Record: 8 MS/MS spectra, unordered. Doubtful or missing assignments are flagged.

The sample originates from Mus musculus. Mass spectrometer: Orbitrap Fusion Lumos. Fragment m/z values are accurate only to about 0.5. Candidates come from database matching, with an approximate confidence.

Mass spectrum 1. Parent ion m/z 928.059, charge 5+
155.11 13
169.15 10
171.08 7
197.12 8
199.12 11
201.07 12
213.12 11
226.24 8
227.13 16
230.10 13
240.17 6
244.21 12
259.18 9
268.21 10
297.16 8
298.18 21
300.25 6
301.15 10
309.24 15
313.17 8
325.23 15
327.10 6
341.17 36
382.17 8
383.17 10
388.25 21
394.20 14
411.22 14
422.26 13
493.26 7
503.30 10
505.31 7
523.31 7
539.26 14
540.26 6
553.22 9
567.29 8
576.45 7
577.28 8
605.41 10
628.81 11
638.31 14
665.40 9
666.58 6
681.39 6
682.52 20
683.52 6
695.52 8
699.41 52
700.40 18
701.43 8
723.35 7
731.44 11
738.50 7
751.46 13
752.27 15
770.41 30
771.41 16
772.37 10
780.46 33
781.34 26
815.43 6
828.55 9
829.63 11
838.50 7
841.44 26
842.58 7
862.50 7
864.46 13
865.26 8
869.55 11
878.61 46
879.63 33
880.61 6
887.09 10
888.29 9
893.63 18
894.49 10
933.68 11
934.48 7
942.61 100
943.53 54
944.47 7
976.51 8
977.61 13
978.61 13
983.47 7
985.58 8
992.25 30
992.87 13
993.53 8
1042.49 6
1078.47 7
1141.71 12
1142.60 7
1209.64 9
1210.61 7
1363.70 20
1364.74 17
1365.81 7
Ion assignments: y2 +PK 244.21, y3 +G 301.15, y4 +S 388.25, y5 +D 503.30, y7 +PV 699.41, y8 +A 770.41, y9 +A 841.44, y13 1209.64, y13(2+) 605.41, y15 +PG 1363.70, y15(2+) 682.52, y18(2+) +ALQ 838.50, b2 +TQ 230.10, b3 +T[+79.9663] 411.22, b12(2+) 695.52, b14(2+) +LG 780.46, b16(2+) +PV 878.61, b21(2+) 1141.71, y2-17 227.13, y7-18 681.39, b2-17 213.12, b3-98 313.17, b9-98 976.51, b10-98(2+) 553.22, b14-98(2+) 731.44, b17-98(2+) 893.63, a3 383.17, y10 or b17(2+) 942.61, y7 iso1 700.40, y8 iso1 771.41, y9 iso1 842.58, y13 iso1 1210.61, y15 iso1 1364.74
Best match: TQT[+79.9663]EGPRHSEEGLGPVQVVAEIPDQPEALQPGPGITAAPVDSGPK
Assignment confidence: medium
Lower-ranked matches: TQTEGPRHS[+79.9663]EEGLGPVQVVAEIPDQPEALQPGPGITAAPVDSGPK, very low
The doubt is over which residue is modified.

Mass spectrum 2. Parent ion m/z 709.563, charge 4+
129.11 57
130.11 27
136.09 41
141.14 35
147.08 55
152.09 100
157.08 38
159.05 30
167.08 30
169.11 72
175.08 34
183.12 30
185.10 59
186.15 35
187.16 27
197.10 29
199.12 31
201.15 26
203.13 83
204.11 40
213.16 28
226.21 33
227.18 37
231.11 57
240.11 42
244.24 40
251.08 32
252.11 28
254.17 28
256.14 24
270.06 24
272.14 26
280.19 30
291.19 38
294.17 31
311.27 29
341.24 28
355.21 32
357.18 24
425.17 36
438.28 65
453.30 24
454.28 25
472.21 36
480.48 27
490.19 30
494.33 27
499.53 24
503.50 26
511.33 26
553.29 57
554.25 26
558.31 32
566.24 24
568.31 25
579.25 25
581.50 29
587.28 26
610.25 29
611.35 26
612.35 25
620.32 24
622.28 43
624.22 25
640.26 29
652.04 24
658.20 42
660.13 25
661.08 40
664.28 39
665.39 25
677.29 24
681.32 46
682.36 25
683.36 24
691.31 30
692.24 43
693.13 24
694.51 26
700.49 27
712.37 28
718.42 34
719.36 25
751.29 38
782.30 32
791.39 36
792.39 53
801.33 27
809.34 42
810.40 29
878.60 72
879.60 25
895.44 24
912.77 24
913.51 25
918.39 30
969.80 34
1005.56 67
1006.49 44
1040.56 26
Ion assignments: y1 +K 147.08, y2 +G 204.11, y3 +S 291.19, y4 +F 438.28, y5 +D 553.29, y6 +Q 681.32, y6(2+) 341.24, y7 +Q 809.34, y9 +PV 1005.56, y9(2+) 503.50, y12(2+) +HQE 700.49, y15(2+) +PQM 878.60, b2 +TE 231.11, b5 +GDS 490.19, b6 +P 587.28, b7 +A 658.20, b10 +AAL 913.51, y1-18 129.11, y19-98(2+) 1040.56, b5-18 472.21, b7-18 640.26, b10-18 895.44, a2 203.13, y5 iso1 554.25, y6 iso1 682.36, y7 iso1 810.40, y9 iso1 1006.49
Best match: TEGDSPAAALS[+79.9663]PQMHQEPVQQDFSGK
Assignment confidence: high
Lower-ranked matches: nothing close

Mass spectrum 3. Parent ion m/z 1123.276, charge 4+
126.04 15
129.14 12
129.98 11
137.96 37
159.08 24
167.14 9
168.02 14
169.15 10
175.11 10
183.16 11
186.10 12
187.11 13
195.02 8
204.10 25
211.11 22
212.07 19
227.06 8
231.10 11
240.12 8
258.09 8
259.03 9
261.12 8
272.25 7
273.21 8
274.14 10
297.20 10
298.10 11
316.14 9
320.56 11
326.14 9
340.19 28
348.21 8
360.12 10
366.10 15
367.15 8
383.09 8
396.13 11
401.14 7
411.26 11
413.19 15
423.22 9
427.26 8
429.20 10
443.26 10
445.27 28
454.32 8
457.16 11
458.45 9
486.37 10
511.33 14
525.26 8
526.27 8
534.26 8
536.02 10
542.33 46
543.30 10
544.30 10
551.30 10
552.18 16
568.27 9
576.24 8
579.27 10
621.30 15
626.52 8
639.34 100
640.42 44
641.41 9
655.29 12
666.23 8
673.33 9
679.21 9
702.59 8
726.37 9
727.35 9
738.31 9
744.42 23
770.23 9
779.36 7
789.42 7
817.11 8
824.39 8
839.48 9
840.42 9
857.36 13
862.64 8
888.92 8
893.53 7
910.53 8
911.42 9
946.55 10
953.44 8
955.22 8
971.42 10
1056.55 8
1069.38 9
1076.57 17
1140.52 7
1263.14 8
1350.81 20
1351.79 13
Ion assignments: none
Best match: not identified

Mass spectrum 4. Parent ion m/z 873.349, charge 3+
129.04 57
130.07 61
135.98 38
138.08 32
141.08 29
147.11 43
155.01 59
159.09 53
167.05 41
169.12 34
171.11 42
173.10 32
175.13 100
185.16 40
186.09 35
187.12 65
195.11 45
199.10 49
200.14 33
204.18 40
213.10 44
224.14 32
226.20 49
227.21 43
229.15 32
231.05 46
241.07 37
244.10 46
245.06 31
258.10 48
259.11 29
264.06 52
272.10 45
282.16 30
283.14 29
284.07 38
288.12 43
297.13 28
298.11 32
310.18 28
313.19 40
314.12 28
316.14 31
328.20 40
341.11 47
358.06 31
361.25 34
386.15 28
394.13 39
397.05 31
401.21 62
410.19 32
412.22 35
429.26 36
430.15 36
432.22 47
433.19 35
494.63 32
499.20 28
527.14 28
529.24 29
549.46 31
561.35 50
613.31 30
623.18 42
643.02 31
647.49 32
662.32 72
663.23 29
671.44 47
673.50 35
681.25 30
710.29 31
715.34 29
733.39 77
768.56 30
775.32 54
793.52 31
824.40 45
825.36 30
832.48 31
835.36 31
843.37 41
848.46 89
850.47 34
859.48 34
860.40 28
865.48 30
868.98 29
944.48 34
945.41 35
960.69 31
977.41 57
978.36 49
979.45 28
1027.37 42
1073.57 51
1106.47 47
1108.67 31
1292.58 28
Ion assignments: none
Best match: no confident match

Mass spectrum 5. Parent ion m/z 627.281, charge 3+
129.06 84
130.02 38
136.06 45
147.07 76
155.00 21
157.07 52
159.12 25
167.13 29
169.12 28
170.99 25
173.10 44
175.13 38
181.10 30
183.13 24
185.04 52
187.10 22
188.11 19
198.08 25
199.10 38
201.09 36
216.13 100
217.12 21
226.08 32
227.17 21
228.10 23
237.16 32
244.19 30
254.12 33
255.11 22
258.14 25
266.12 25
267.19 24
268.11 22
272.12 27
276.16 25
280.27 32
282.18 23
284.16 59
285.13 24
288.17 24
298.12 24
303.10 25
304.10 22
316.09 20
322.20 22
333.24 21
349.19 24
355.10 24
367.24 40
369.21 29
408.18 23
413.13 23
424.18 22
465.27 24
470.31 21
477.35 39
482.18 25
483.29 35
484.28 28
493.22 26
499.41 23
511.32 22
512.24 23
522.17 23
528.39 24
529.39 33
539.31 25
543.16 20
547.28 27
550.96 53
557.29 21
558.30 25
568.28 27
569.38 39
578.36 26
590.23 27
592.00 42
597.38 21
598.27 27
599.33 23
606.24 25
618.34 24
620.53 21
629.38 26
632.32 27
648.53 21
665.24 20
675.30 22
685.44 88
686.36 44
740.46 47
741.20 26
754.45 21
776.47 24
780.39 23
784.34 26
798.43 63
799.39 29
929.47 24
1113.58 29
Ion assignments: y1 +K 147.07, y2 +H 284.16, y3 +E 413.13, y4 +A 484.28, y5 +N 598.27, y6 +S 685.44, y7 +L 798.43, y8 +M 929.47, y10 +PS 1113.58, y10(2+) 557.29, b2 +TN 216.13, b3 +S 303.10, y1-18 129.06, y12-98(2+) 648.53, b2-18 198.08, b2-17 199.10, y8(2+) or y12(3+) 465.27, y7-18 or y14-18(2+) 780.39, y6 iso1 686.36, y7 iso1 799.39
Best match: TNSPSIS[+79.9663]PSMLSNAEHK
Assignment confidence: fairly high
Lower-ranked matches: nothing close

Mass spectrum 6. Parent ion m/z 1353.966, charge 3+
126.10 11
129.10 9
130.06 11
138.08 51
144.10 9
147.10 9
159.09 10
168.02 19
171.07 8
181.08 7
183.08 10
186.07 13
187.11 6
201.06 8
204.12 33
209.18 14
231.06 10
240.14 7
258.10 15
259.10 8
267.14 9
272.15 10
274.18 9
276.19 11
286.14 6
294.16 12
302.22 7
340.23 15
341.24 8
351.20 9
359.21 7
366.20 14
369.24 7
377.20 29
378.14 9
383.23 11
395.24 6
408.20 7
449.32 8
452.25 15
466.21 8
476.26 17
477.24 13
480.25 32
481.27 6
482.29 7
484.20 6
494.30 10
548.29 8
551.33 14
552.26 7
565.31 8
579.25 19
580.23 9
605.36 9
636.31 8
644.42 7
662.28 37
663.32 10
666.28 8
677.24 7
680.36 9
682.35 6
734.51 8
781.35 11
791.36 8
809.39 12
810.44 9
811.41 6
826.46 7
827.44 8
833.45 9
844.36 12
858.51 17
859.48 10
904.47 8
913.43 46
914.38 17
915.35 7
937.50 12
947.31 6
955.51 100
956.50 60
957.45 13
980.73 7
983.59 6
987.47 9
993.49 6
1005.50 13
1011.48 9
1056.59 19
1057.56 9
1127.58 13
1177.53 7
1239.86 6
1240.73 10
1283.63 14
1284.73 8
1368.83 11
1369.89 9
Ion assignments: y1 +K 147.10, y2 +E 276.19, y3 +T 377.20, y4 +V 476.26, y5 +E 605.36, y6 +G 662.28, y8 +PV 858.51, y9 +P 955.51, y10 +T 1056.59, y11 +A 1127.58, y19(2+) 980.73, b2 +AV 171.07, b3 +T 272.15, b8 844.36, b9 +S[+79.9663] 1011.48, b14(2+) 791.36, y1-18 129.10, y1-17 130.06, y2-18 258.10, y6-18 644.42, b8-18 826.46, b9-98 913.43, b9-18 993.49, b11-18 1177.53, b26-98(2+) 1368.83, y9-18 or b18-98(2+) 937.50, y13 or b12-98 1283.63, Imm-W 159.09, y3 iso1 378.14, y6 iso1 663.32, y8 iso1 859.48, b9-98 iso1 914.38, y9 iso1 956.50, y10 iso1 1057.56
Best match: AVTSAEERS[+79.9663]PSWISASMTEPLEHAEGVATPPVGEVTEK
Assignment confidence: low
Lower-ranked matches: AVTSAEERSPSWIS[+79.9663]ASMTEPLEHAEGVATPPVGEVTEK, very low; AVTSAEERSPSWISAS[+79.9663]MTEPLEHAEGVATPPVGEVTEK, very low; AVTSAEERSPSWISASMT[+79.9663]EPLEHAEGVATPPVGEVTEK, very low
The doubt is over which residue is modified.

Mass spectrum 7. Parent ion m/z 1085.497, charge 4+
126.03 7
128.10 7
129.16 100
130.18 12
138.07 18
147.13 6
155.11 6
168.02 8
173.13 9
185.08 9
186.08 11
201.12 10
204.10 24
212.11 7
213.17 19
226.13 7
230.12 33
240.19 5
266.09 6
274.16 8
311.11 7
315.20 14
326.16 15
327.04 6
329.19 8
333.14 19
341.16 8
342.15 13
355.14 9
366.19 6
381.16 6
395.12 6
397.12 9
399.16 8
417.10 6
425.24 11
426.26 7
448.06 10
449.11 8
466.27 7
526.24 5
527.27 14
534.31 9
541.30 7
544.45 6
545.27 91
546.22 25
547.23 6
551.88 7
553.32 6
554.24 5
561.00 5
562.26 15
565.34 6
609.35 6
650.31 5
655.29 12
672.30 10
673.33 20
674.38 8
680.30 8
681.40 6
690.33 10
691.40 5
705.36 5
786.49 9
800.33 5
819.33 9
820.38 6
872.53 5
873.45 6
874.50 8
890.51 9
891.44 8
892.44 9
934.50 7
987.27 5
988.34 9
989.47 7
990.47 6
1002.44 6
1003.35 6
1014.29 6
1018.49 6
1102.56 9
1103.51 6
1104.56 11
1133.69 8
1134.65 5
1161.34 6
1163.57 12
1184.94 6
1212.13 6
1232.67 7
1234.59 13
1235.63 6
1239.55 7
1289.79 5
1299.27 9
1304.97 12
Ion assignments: none
Best match: no peptide assigned

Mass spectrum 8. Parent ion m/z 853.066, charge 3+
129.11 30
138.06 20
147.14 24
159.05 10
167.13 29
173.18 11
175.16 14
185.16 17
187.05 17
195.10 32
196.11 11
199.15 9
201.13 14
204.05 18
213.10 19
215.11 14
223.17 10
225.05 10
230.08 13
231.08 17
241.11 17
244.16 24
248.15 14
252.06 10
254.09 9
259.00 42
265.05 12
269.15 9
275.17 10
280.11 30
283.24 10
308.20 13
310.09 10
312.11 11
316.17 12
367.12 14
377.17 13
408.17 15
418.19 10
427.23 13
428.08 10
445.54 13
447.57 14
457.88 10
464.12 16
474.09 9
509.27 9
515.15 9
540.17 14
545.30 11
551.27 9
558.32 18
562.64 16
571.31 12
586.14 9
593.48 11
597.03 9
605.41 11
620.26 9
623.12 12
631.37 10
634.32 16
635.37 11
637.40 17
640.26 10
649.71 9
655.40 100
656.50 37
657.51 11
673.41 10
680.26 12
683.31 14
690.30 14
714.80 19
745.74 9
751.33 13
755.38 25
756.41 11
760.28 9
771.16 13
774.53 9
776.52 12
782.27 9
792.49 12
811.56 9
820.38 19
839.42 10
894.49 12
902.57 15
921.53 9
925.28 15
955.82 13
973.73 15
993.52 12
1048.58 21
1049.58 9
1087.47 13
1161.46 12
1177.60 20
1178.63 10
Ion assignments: y1 +K 147.14, y2 +T 248.15, y6 558.32, y7 +P 655.40, y8 +H 792.49, y11 +GAQ 1048.58, y12 +E 1177.60, y16(2+) 776.52, y19(2+) +PLS 925.28, b2 +EE 259.00, b14(2+) 755.38, y1-18 129.11, y7-18 637.40, b2-18 241.11, b4-18 427.23, y7 iso1 656.50, y11 iso1 1049.58, y12 iso1 1178.63
Best match: EEVSPS[+79.9663]PLSSSTVEGAQHPPAAATK
Assignment confidence: low
Lower-ranked matches: EEVS[+79.9663]PSPLSSSTVEGAQHPPAAATK, very low; EEVSPSPLS[+79.9663]SSTVEGAQHPPAAATK, very low; EEVSPSPLSSST[+79.9663]VEGAQHPPAAATK, very low
The doubt is over which residue is modified.